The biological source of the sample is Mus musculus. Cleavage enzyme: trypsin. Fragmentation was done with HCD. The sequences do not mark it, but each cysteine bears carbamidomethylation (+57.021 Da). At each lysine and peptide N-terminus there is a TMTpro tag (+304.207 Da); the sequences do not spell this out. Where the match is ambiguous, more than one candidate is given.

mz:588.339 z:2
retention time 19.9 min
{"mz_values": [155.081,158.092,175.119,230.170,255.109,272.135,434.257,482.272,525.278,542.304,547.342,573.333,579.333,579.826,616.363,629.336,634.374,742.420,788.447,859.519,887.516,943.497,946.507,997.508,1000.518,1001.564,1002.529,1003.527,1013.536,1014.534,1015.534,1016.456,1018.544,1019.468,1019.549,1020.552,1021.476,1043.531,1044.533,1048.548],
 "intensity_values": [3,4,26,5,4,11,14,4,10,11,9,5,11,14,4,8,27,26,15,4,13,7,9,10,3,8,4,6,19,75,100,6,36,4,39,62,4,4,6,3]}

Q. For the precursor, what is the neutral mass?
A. 1174.663 Da, i.e. (m/z − 1.00728) × 2.

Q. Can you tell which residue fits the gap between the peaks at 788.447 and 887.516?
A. The gap equals 99.069 and corresponds to valine (V), which has a residue mass of 99.068.

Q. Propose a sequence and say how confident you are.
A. ELSPGVNR
Estimated probability: 0.99

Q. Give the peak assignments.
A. 158.092 y1-NH3+; 175.119 y1+; 272.135 y2-NH3+; 434.257 b1+; 525.278 y5-NH3+; 542.304 y5+; 547.342 b2+; 579.333 precursor-H2O++; 579.826 precursor-NH3++; 616.363 b3-H2O+; 629.336 y6+; 634.374 b3+; 742.420 y7+; 788.447 b5+; 859.519 a6+; 887.516 b6+; 1001.564 b7+

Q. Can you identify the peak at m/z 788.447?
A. m/z 788.447 = b5+; the first 5 residues (ELSPG), charge 1+.

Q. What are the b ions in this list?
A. b1, b2, b3, b5, b6 and b7.

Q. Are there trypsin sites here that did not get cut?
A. Missed cleavages: none.

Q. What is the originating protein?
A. Serrate RNA effector molecule homolog (Srrt, Q99MR6), residues 490 to 497.